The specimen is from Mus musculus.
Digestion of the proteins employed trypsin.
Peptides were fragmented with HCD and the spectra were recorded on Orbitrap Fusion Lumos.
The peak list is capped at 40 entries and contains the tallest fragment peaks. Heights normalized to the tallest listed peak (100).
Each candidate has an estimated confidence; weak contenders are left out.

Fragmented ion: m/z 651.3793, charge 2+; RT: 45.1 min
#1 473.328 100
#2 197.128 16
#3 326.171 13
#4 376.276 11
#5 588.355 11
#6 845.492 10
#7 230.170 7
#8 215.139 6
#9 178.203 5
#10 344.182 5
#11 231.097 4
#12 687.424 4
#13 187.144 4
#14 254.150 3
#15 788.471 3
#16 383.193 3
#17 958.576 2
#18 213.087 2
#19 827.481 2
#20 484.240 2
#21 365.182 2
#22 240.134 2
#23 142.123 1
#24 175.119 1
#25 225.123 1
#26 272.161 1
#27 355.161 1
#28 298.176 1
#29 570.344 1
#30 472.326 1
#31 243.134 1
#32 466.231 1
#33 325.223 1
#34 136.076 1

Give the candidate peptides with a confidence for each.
{"LTELGTVDPK[TMT6plex]": "almost certain"}

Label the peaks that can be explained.
473.328 (y2); 197.128 (b2-H2O); 326.171 (b3-H2O); 376.276 (y1); 588.355 (y3); 845.492 (y6); 230.170 (intact tag); 215.139 (b2); 344.182 (b3); 231.097 (int. TE); 687.424 (y4); 187.144 (a2); 254.150 (int. LGT-H2O); 788.471 (y5); 958.576 (y7); 213.087 (int. DP); 827.481 (y6-H2O); 225.123 (int. EL-H2O); 272.161 (int. LGT); 570.344 (y3-H2O); 243.134 (int. EL)

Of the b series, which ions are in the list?
b2 and b3.

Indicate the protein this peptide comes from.
Ras GTPase-activating-like protein IQGAP1 (Iqgap1, Q9JKF1), residues 1466 to 1475.